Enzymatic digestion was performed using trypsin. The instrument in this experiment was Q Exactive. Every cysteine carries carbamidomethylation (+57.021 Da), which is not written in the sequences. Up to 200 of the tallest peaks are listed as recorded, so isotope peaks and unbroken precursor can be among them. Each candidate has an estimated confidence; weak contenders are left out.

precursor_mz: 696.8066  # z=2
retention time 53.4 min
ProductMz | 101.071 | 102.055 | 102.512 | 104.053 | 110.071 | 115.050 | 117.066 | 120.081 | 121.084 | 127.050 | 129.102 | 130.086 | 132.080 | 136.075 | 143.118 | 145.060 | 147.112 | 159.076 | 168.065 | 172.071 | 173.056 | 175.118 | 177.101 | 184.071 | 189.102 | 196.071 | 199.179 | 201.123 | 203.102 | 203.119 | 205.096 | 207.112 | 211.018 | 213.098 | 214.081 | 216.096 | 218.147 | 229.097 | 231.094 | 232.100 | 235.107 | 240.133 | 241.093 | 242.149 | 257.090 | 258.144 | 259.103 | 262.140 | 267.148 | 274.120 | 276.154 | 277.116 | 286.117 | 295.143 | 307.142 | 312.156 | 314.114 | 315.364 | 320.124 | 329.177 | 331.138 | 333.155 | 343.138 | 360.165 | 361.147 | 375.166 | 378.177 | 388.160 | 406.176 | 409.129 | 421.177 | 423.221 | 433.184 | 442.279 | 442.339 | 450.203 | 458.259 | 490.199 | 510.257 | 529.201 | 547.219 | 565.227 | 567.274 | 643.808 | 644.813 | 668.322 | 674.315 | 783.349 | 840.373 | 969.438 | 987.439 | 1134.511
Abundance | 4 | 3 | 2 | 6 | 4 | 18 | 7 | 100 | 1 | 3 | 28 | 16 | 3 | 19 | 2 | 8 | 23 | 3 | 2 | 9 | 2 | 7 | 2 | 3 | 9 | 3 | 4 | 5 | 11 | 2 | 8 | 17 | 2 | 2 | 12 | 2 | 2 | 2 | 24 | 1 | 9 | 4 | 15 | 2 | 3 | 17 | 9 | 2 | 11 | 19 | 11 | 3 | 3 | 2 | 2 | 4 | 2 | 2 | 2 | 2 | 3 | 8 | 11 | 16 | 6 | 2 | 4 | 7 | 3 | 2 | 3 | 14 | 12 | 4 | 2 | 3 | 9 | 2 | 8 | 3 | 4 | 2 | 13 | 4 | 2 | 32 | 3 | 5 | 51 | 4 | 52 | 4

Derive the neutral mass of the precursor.
M = (m/z − 1.00728) × 2 = 1391.599 Da.

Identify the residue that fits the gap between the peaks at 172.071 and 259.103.
For a gap of 87.032, the match is serine (S), with residue mass 87.032.

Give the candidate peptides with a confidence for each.
GGGSFFGDTGSFEK, probability 99%

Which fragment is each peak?
mz,ion
102.055,immonium E
115.050,b2
117.066,GS-CO internal
120.081,immonium F
121.084,immonium F isotope
127.050,GS-H2O internal
129.102,y1-H2O
130.086,y1-NH3
145.060,GS internal
147.112,y1
159.076,TG internal
172.071,b3
173.056,GD internal
177.101,FG-CO internal
205.096,FG internal
207.112,SF-CO internal
235.107,SF internal
241.093,b4-H2O
258.144,y2-H2O
259.103,b4
267.148,FF-CO internal
276.154,y2
277.116,FE internal
295.143,FF internal
320.124,FGD internal
378.177,a5
388.160,b5-H2O
406.176,b5
423.221,y3
510.257,y4
567.274,y5
668.322,y6
783.349,y7
840.373,y8
969.438,y9-H2O
987.439,y9
1134.511,y10

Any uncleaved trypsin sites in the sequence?
No missed sites.

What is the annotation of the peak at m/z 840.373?
Ion: y8. m/z: 840.373. Corresponds to the last 8 residues (GDTGSFEK), charge 1+.

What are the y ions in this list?
y1, y2, y3, y4, y5, y6, y7, y8, y9 and y10.